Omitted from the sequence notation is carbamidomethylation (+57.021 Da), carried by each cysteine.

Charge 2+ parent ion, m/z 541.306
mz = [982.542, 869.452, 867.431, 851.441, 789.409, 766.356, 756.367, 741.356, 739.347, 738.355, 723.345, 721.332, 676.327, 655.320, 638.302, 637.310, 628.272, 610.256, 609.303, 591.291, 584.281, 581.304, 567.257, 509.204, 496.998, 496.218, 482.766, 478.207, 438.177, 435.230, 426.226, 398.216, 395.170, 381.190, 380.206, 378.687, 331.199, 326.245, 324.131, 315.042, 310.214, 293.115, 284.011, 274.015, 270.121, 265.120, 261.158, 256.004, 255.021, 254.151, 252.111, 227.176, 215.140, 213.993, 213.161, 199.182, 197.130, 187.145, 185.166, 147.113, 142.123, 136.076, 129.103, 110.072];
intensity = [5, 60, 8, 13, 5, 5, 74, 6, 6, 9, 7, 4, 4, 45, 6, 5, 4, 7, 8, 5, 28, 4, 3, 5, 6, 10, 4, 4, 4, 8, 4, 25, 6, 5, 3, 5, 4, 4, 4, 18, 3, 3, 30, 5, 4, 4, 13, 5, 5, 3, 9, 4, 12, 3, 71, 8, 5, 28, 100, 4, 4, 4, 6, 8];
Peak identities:
- y1, 147.113
- y2, 261.158
- y3, 398.216
- y5, 584.281
- y6, 655.320
- y7, 756.367
- y7^2, 378.687
- y8, 869.452
- y8^2, 435.230
- y9, 982.542
- b2, 213.161
- b3, 326.245
- y1-H2O, 129.103
- y3-H2O, 380.206
- y3-NH3, 381.190
- y5-NH3, 567.257
- y6-H2O, 637.310
- y7-H2O, 738.355
- y7-NH3, 739.347
- y8-H2O, 851.441
- y8-H2O^2, 426.226
- y9-H2O^2, 482.766
- a2, 185.166
- int(LT-CO), 187.145
- int(LT-H2O), 197.130
- int(LL-CO), 199.182
- int(LT), 215.140
- int(LL), 227.176
- int(HN), 252.111
- int(GEH), 324.131
- int(AGEH), 395.170
- int(GEHN), 438.177
- immonium H, 110.072
Likeliest peptide: VLLTAGEHNK
Conf.: 99%
Chemical formula: C47H80N14O15
Monoisotopic mass: 1080.5928 Da
Share of listed intensity explained: 75%
Cleavages seen: 8 of 9
Source protein: Aspartate--tRNA ligase, mitochondrial (DARS2, Q6PI48)
Position in protein: 438-447
Stretches of unproven order: G6-E7

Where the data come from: The biological material was derived from Homo sapiens. Fragmentation: HCD.